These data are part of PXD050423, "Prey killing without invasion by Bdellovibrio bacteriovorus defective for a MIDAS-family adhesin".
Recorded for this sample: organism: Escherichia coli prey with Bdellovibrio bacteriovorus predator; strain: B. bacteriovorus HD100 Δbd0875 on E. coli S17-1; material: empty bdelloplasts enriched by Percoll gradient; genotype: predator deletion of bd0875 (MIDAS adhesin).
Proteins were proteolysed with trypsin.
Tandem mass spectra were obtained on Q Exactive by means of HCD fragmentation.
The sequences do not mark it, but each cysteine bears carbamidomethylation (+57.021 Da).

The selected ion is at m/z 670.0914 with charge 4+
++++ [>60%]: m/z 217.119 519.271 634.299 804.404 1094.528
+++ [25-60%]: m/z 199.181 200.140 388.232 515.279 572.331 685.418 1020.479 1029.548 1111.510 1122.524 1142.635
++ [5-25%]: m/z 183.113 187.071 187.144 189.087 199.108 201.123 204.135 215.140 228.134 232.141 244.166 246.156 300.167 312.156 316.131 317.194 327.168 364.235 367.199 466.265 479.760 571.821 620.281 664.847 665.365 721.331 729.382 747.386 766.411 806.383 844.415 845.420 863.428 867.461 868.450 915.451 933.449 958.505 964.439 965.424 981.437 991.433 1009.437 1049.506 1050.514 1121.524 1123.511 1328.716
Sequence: LIHHAISGEALWEVTSEGLDMAAAR
Match probability: 99%
Modified residues: none
Chemical formula: C117H185N33O37S
Mass error: +1.3 ppm
Matched intensity: 55%
Bonds covered: 18 of 24
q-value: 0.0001
Assigned peaks: 183.113 is internal IS-H2O, 187.071 is internal GE, 189.087 is internal TS, 199.181 is a2, 201.123 is internal IS, 246.156 is y2, 300.167 is y3-NH3, 316.131 is internal WE, 317.194 is y3, 364.235 is b3, 388.232 is y4, 479.760 is b9(2+), 515.279 is b10(2+), 519.271 is y5, 571.821 is b11(2+), 572.331 is b5, 634.299 is y6, 685.418 is b6, 729.382 is b13(2+), 747.386 is y7, 804.404 is y8, 933.449 is y9, 958.505 is b9, 1020.479 is y10, 1029.548 is b10, 1121.524 is y11, 1122.524 is y11 M+1, 1142.635 is b11, 1328.716 is b12